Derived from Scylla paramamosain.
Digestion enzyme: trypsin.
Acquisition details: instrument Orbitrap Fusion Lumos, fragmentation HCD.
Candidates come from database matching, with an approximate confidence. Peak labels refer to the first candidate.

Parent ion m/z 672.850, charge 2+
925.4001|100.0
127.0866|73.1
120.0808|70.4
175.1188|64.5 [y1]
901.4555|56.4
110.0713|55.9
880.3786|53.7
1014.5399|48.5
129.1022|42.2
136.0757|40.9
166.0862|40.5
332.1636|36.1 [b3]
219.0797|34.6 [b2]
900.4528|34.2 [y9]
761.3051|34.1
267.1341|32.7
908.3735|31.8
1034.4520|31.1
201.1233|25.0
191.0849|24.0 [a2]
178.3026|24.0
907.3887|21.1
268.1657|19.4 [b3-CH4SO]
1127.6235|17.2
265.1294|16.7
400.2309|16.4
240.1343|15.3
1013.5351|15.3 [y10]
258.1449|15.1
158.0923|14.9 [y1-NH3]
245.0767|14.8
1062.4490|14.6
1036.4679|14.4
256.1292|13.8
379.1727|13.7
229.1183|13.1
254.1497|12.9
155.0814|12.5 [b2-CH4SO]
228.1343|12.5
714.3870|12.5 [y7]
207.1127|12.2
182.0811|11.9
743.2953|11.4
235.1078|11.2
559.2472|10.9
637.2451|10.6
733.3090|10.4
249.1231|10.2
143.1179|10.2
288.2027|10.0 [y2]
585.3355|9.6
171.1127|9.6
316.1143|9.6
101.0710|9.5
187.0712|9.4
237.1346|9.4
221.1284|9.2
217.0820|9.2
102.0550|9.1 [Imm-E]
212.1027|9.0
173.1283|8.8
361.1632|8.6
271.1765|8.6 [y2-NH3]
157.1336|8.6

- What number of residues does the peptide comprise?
  Peptide length = 13 residues.

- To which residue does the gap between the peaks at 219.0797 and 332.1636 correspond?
  The gap comes to 113.0839. The residue that fits is leucine or isoleucine (L/I), residue mass 113.0841.

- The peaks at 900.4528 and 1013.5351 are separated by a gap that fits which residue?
  Taking the difference yields 113.0823, in agreement with leucine or isoleucine (L/I), residue mass 113.0841.

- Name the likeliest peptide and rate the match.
  M(ox)ALLGENSPAGIR
Certainty: confident, 99%

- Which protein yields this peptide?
  Peptidase S1 domain-containing protein (O3P69_007128, A0AAW0V5M2), residues 196 to 208.

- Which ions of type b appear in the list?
  b2 and b3.

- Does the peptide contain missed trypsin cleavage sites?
  Zero.

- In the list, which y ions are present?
  y1, y2, y7, y9 and y10.